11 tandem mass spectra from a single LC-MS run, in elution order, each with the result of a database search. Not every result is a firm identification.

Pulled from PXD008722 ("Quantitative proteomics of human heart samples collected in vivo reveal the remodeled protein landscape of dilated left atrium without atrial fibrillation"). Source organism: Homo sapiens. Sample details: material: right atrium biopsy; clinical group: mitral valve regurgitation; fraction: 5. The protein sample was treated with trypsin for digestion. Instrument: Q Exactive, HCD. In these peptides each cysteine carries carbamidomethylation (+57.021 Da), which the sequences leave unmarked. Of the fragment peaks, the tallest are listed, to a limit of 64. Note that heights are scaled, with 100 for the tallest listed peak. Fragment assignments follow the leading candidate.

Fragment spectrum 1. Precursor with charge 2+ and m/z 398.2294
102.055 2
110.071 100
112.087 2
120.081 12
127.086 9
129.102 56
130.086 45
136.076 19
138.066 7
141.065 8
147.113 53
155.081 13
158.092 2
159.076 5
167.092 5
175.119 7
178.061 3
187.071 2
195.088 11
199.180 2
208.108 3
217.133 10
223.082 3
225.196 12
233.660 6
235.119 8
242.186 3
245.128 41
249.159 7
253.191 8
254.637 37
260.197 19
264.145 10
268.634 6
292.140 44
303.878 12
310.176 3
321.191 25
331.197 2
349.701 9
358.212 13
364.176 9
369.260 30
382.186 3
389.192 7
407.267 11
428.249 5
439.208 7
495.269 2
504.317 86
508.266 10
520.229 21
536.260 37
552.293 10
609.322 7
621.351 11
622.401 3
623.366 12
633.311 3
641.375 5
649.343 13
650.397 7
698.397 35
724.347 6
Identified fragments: 147.113 y1, 260.197 y2, 407.267 y3, 504.317 y4, 641.375 y5, 321.191 y5^2, 698.397 y6, 349.701 y6^2, 155.081 b2, 292.140 b3, 389.192 b4, 536.260 b5, 268.634 b5^2, 649.343 b6, 129.102 y1-H2O, 130.086 y1-NH3, 242.186 y2-H2O, 127.086 a2, 264.145 a3, 508.266 a5, 621.351 a6, 167.092 int GH-CO, 195.088 int GH, 217.133 int PF-CO, 235.119 int HP, 245.128 int PF, 358.212 int PFI, 382.186 int HPF, 439.208 int GHPF, 495.269 int HPFI, 110.071 Imm-H, 120.081 Imm-F
Peptide call: PGHPFIK [99%]
Modified residues: none | Formula: C39H58N10O8 | Theoretical neutral mass: 794.4439 Da | Intensity explained: 73% | Measured neutral mass: 794.444 Da

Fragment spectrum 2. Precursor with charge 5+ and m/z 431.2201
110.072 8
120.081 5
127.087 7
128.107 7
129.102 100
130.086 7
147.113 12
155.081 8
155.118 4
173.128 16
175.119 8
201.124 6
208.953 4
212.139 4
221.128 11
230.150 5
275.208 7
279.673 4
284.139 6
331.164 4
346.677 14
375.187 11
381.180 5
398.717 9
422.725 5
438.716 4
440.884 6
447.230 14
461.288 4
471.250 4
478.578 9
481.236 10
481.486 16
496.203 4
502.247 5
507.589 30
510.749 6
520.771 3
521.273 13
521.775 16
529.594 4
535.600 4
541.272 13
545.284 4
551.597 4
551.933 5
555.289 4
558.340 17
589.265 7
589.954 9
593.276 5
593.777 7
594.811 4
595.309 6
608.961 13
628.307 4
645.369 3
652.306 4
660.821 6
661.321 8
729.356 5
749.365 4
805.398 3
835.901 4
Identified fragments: 147.113 y1, 275.208 y2, 461.288 y3, 558.340 y4, 279.673 y4^2, 645.369 y5, 805.398 y6, 593.276 y9^2, 835.901 y13^2, 589.954 y14^3, 608.961 y15^3, 230.150 b2, 129.102 y1-H2O, 130.086 y1-NH3, 212.139 b2-H2O, 110.072 Imm-H, 593.777 y9^2 iso1
Peptide call: TKPGPEDKLHDQCSPWKK via the M+1 peak [99%]
Modified residues: only the fixed ones | Formula: C94H147N27O29S | Theoretical neutral mass: 2150.0579 Da | Intensity explained: 37% | Measured neutral mass: 2151.064 Da (M+1 peak)

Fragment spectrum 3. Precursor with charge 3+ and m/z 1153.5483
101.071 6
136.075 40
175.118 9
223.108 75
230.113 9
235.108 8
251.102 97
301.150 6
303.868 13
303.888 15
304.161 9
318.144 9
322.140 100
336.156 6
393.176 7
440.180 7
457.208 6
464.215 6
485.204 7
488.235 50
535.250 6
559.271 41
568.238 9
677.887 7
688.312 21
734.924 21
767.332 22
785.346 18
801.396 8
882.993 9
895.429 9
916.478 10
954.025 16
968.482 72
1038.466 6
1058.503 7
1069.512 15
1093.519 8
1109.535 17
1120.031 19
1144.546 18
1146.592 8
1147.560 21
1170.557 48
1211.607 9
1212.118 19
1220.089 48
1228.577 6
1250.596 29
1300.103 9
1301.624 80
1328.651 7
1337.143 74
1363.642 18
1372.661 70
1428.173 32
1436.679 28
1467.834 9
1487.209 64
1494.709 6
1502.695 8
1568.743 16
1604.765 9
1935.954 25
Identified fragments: 488.235 y4, 559.271 y5, 688.312 y6, 801.396 y7, 1250.596 y11, 1494.709 y13, 1935.954 y17, 968.482 y17^2, 1069.512 y19^2, 1120.031 y20^2, 1170.557 y21^2, 1220.089 y22^2, 1301.624 y23^2, 1337.143 y24^2, 1372.661 y25^2, 1436.679 y26^2, 1487.209 y27^2, 1568.743 y28^2, 251.102 b2, 322.140 b3, 485.204 b4, 785.346 b7, 1428.173 y26-NH3^2, 568.238 b5-H2O, 767.332 b7-H2O, 223.108 a2, 457.208 a4, 230.113 int TQ, 235.108 int YA, 301.150 int TQA, 318.144 int AYT-H2O, 336.156 int AYT, 393.176 int YTQ, 464.215 int AYTQ, 101.071 Imm-Q, 136.075 Imm-Y
Peptide call: SYAYTQAAYVTTSDPTRSPFPSQHLEAPEDK via the M+1 peak [99%]
Modified residues: none | Formula: C153H225N39O53 | Theoretical neutral mass: 3456.6110 Da | Intensity explained: 79% | Measured neutral mass: 3457.623 Da (M+1 peak)

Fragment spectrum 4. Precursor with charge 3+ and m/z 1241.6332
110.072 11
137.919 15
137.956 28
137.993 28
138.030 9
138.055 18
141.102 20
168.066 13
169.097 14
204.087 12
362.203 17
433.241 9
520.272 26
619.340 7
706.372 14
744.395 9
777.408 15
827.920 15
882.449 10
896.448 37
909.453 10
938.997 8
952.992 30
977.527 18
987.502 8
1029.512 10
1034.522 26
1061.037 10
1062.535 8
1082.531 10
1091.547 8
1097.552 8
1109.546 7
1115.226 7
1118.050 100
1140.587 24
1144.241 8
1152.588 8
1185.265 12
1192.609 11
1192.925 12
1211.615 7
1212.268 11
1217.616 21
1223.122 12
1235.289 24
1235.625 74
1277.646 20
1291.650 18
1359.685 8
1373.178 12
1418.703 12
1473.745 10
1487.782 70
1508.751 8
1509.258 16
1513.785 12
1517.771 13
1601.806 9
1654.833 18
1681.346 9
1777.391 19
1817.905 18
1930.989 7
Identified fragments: 362.203 y3, 433.241 y4, 520.272 y5, 619.340 y6, 706.372 y7, 777.408 y8, 977.527 y10, 1140.587 y11, 1277.646 y12, 1487.782 y14, 744.395 y14^2, 1817.905 y17, 909.453 y17^2, 1930.989 y18, 1034.522 y19^2, 1152.588 y21^2, 1777.391 y32^2, 1185.265 y32^3, 1217.616 y33^3, 169.097 b2, 1192.609 b11, 1418.703 b13, 1517.771 b14, 1654.833 b15, 827.920 b15^2, 896.448 b16^2, 952.992 b17^2, 1118.050 b20^2, 1223.122 b22^2, 1291.650 b23^2, 1373.178 b24^2, 1508.751 b27^2, 1601.806 b29^2, 987.502 b18-H2O^2, 1109.546 b20-NH3^2, 141.102 a2, 1235.289 prec-H2O^3, 1235.625 prec-NH3^3, 110.072 Imm-H, 1509.258 b27^2 iso1
Peptide call: APPGCLTPERIPEVHHISQDPLHYSIASVSASQK via the M+1 peak [99%]
Modified residues: only the fixed ones | Formula: C163H257N47O51S | Theoretical neutral mass: 3720.8682 Da | Intensity explained: 75% | Measured neutral mass: 3721.878 Da (M+1 peak)

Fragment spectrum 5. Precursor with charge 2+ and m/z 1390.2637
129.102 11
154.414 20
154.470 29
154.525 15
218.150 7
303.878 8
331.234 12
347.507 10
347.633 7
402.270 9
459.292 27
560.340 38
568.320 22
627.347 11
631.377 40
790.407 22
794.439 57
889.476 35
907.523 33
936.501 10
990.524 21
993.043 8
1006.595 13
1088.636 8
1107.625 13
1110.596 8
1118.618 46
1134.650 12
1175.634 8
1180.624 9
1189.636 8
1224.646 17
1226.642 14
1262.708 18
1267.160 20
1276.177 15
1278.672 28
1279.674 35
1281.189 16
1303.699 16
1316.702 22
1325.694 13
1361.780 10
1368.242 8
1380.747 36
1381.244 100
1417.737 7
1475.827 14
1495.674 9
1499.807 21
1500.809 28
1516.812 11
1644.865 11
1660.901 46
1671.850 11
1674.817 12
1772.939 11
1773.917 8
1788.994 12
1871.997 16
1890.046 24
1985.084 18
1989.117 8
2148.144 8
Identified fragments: 218.150 y2, 331.234 y3, 402.270 y4, 459.292 y5, 560.340 y6, 631.377 y7, 794.439 y8, 907.523 y9, 1006.595 y10, 1134.650 y11, 1262.708 y12, 1361.780 y13, 1475.827 y14, 1660.901 y16, 1788.994 y17, 1890.046 y18, 1989.117 y19, 1226.642 y23^2, 1276.177 y24^2, 627.347 b6, 790.407 b7, 889.476 b8, 990.524 b9, 1118.618 b10, 1175.634 b11, 1303.699 b12, 1417.737 b13, 1516.812 b14, 1644.865 b15, 1772.939 b16, 1871.997 b17, 936.501 b17^2, 1985.084 b18, 993.043 b18^2, 2148.144 b19, 1224.646 b23^2, 1281.189 b24^2, 1316.702 b25^2, 129.102 y1-H2O, 1180.624 b22-NH3^2, 1380.747 prec-H2O^2, 1381.244 prec-NH3^2
Peptide call: VKVGNEYVTKGQNVQQVIYATGALAK via the M+1 peak [98%]
Modified residues: none | Formula: C124H204N34O38 | Theoretical neutral mass: 2777.5076 Da | Intensity explained: 72% | Measured neutral mass: 2778.513 Da (M+1 peak)

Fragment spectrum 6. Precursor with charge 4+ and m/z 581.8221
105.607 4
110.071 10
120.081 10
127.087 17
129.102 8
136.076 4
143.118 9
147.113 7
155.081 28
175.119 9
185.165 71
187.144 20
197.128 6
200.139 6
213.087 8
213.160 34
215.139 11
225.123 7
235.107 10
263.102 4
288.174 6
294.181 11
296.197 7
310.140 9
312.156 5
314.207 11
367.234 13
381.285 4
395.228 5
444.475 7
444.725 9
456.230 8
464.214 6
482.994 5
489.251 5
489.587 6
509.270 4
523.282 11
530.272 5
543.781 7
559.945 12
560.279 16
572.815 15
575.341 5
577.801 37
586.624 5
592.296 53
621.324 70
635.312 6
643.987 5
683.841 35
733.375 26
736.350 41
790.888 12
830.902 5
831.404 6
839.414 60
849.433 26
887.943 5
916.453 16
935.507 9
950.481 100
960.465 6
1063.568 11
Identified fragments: none
Peptide call: no peptide assigned
Measured neutral mass: 2323.259 Da

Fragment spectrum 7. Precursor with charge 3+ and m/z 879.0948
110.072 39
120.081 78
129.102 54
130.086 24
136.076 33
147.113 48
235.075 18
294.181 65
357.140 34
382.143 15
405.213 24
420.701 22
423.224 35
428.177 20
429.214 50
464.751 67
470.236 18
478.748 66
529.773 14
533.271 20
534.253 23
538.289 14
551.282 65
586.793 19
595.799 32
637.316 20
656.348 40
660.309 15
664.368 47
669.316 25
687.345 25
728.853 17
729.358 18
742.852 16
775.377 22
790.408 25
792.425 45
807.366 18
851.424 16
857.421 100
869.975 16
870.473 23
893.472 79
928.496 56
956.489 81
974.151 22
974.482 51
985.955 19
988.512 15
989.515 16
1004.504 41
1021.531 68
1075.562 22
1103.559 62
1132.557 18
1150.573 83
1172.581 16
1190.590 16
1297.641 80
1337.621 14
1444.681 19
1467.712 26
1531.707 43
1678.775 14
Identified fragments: 147.113 y1, 294.181 y2, 423.224 y3, 551.282 y4, 664.368 y5, 792.425 y6, 893.472 y7, 1021.531 y8, 1150.573 y9, 1297.641 y10, 1444.681 y11, 1531.707 y12, 1678.775 y13, 656.348 b7, 857.421 b9, 429.214 b9^2, 956.489 b10, 478.748 b10^2, 1103.559 b11, 1190.590 b12, 595.799 b12^2, 1337.621 b13, 669.316 b13^2, 742.852 b14^2, 807.366 b15^2, 985.955 b18^2, 129.102 y1-H2O, 130.086 y1-NH3, 405.213 y3-H2O, 533.271 y4-H2O, 534.253 y4-NH3, 1004.504 y8-NH3, 1132.557 y9-H2O, 1467.712 y12-CH4SO, 420.701 b9-NH3^2, 470.236 b10-NH3^2, 1172.581 b12-H2O, 586.793 b12-H2O^2, 660.309 b13-H2O^2, 928.496 a10, 1075.562 a11, 235.075 int SM[Oxidation], 382.143 int FSM[Oxidation], 120.081 Imm-F
Peptide call: KRAGGAN[Deamidated]SNVFSM[Oxidation]FEQTQIQEFK via the M+1 peak [85%]
Modified residues: deamidation on N7 and oxidation on M13 | Formula: C114H176N32O38S | Theoretical neutral mass: 2633.2544 Da | Intensity explained: 77% | Measured neutral mass: 2634.263 Da (M+1 peak)

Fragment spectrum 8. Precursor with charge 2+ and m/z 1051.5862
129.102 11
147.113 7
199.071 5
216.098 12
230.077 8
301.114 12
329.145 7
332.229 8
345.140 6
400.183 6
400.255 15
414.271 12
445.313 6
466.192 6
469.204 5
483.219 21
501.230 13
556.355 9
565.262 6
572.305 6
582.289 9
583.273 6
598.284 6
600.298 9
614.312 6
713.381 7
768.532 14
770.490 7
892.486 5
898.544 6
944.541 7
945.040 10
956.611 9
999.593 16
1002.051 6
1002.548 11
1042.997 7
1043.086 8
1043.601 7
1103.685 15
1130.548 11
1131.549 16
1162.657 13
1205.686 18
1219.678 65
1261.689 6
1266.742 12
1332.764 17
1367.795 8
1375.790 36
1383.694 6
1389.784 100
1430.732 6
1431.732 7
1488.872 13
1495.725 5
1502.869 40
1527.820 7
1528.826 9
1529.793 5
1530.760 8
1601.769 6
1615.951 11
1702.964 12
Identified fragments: 147.113 y1, 400.255 y4, 556.355 y5, 770.490 y7, 898.544 y8, 999.593 y9, 1162.657 y10, 1219.678 y11, 1332.764 y12, 1389.784 y13, 1502.869 y14, 1615.951 y15, 944.541 y18^2, 1002.051 y19^2, 329.145 b3, 400.183 b4, 600.298 b6, 713.381 b7, 129.102 y1-H2O, 469.204 b5-H2O, 582.289 b6-H2O, 583.273 b6-NH3, 1529.793 b15-NH3, 572.305 a6, 230.077 int N[Deamidated]N, 301.114 int N[Deamidated]NA, 945.040 y18^2 iso1, 1002.548 y19^2 iso1
Peptide call: VN[Deamidated]NASLIGLGYTQTLRPGVK [85%]; or VNN[Deamidated]ASLIGLGYTQTLRPGVK [15%]
These differ only in where the modification sits.
Modified residues: deamidation on N2 | Formula: C93H156N26O29 | Theoretical neutral mass: 2101.1532 Da | Intensity explained: 54% | Measured neutral mass: 2101.158 Da

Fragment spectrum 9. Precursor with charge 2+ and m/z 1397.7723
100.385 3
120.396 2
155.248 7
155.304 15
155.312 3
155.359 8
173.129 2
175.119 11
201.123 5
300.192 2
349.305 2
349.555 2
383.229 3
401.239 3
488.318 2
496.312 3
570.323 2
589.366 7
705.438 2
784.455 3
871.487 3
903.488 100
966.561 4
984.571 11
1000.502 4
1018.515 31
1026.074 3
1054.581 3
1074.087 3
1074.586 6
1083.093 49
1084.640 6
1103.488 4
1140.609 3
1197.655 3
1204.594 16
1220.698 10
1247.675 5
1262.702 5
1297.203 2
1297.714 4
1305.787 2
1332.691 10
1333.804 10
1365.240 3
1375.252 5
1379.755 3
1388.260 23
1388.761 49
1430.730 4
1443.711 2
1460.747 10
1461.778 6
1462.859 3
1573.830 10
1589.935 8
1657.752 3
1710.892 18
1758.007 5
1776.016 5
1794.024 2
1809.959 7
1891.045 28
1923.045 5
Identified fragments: 175.119 y1, 488.318 y4, 589.366 y5, 903.488 y8, 1018.515 y9, 1204.594 y10, 1332.691 y11, 1460.747 y12, 1573.830 y13, 1710.892 y14, 1809.959 y15, 1923.045 y16, 1026.074 y17^2, 1054.581 y18^2, 1083.093 y19^2, 1140.609 y20^2, 1247.675 y22^2, 1297.203 y23^2, 201.123 b2, 300.192 b3, 401.239 b4, 871.487 b9, 984.571 b10, 1220.698 b12, 1589.935 b15, 1776.016 b16, 1891.045 b17, 1000.502 y9-H2O, 1443.711 y12-NH3, 1074.087 y19-H2O^2, 1074.586 y19-NH3^2, 383.229 b4-H2O, 496.312 b5-H2O, 966.561 b10-H2O, 1758.007 b16-H2O, 173.129 a2, 1388.260 prec-H2O^2, 1388.761 prec-NH3^2, 1297.714 y23^2 iso1
Peptide call: SIVTLDGGKLVHLQKWDGQETTLVR via the M+1 peak [99%]
Modified residues: none | Formula: C124H205N35O38 | Theoretical neutral mass: 2792.5185 Da | Intensity explained: 82% | Measured neutral mass: 2793.530 Da (M+1 peak)

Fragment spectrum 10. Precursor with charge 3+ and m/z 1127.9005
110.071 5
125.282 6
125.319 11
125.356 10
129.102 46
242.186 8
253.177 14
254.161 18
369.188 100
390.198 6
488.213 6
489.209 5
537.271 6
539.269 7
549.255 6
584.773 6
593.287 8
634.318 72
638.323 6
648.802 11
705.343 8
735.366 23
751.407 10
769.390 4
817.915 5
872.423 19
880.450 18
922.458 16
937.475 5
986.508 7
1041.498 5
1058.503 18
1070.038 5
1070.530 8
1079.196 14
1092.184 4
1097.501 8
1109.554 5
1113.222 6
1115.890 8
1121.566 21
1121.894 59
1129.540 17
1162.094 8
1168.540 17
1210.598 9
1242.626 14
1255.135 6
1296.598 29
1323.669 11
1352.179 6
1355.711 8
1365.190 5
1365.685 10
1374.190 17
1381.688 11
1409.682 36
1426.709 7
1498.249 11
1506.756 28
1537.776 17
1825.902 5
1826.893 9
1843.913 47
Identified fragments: 390.198 y3, 634.318 y5, 735.366 y6, 872.423 y7, 1058.503 y8, 1129.540 y9, 1242.626 y10, 1355.711 y11, 1843.913 y15, 922.458 y15^2, 986.508 y16^2, 1506.756 y26^2, 254.161 b2, 369.188 b3, 537.271 b5, 638.323 b6, 751.407 b7, 880.450 b8, 937.475 b9, 1097.501 b10, 549.255 b10^2, 1168.540 b11, 584.773 b11^2, 1296.598 b12, 648.802 b12^2, 1409.682 b13, 705.343 b13^2, 1537.776 b14, 769.390 b14^2, 817.915 b15^2, 1070.038 b19^2, 1162.094 b21^2, 1255.135 b22^2, 1323.669 b23^2, 1374.190 b24^2, 129.102 y1-H2O, 1825.902 y15-H2O, 1826.893 y15-NH3, 1498.249 y26-NH3^2, 1365.190 b24-H2O^2, 1365.685 b24-NH3^2, 1381.688 a13, 1121.566 prec-H2O^3, 1121.894 prec-NH3^3, 242.186 int LK, 488.213 int PFNE, 489.209 int PNNY, 110.071 Imm-H
Peptide call: RPDPATIEGCAQLKPNNYLLAWHTPFNEK via the M+1 peak [99%]
Modified residues: only the fixed ones | Formula: C152H230N42O44S | Theoretical neutral mass: 3379.6772 Da | Intensity explained: 87% | Measured neutral mass: 3380.680 Da (M+1 peak)

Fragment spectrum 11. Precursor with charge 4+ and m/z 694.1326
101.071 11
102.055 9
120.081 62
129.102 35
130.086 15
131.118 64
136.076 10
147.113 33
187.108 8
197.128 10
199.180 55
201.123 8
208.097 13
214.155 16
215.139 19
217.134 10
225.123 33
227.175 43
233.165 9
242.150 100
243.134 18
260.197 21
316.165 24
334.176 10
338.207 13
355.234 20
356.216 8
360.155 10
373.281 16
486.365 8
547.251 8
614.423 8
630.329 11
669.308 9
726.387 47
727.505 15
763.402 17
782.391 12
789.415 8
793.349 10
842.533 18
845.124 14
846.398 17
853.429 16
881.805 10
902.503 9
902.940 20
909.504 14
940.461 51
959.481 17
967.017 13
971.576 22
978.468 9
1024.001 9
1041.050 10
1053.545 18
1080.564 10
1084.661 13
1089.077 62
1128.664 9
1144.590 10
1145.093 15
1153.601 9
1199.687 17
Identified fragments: 147.113 y1, 260.197 y2, 373.281 y3, 486.365 y4, 614.423 y5, 727.505 y6, 842.533 y7, 971.576 y8, 1084.661 y9, 1199.687 y10, 909.504 y15^2, 967.017 y16^2, 1089.077 y18^2, 726.387 y18^3, 1153.601 y19^2, 242.150 b2, 355.234 b3, 1024.001 b17^2, 129.102 y1-H2O, 130.086 y1-NH3, 1145.093 y19-NH3^2, 225.123 b2-NH3, 338.207 b3-NH3, 214.155 a2, 199.180 int LL-CO, 215.139 int LE-CO, 227.175 int LL, 243.134 int LE, 356.216 int LLE, 360.155 int PFD, 793.349 int PFDKW[Trp->Kynurenin]D, 101.071 Imm-Q, 102.055 Imm-E, 120.081 Imm-F
Peptide call: LQLLEPFDKW[Trp->Kynurenin]DGKDLEDLQILIK [80%]
Measured neutral mass: 2772.501 Da